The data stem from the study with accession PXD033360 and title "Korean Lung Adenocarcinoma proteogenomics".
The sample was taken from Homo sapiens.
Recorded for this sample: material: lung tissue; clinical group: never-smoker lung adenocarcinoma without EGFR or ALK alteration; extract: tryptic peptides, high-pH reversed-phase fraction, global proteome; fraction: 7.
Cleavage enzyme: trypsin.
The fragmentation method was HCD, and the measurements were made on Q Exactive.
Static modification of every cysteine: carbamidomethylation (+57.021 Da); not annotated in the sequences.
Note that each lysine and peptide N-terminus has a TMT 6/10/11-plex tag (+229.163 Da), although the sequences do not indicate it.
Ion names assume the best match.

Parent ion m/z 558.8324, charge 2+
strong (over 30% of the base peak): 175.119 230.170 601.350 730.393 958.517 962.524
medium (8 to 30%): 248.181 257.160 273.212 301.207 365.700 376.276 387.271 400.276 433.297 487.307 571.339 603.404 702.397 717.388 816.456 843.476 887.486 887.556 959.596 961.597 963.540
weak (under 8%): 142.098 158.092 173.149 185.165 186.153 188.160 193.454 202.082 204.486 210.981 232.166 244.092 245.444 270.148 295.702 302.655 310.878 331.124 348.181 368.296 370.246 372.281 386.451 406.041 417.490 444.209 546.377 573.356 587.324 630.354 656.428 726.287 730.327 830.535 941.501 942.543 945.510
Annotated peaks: 175.119: y1, 387.271: y3, 630.354: y5, 717.388: y6, 816.456: y7, 301.207: b1, 400.276: b2, 487.307: b3, 601.350: b4, 730.393: b5, 843.476: b6, 942.543: b7, 158.092: y1-NH3, 257.160: y2-NH3, 370.246: y3-NH3, 273.212: a1, 372.281: a2, 573.356: a4, 702.397: a5, 202.082: int. SN, 244.092: int. NE, 331.124: int. SNE, 444.209: int. SNEI, 230.170: intact tag
Hits:
1. AVSNEIVR: firm, 99%
Mods: only the fixed ones; Chemical formula: C45[13C]4H86N13[15N]O15; Precursor error: +0.1 ppm; Explained intensity: 62%; Backbone bonds with an ion: 7 of 7; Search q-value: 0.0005; Protein match: Myeloperoxidase (MPO, P05164); Residues: 229-236; Measured neutral mass: 1115.650 Da; Residues whose order the peaks leave open: none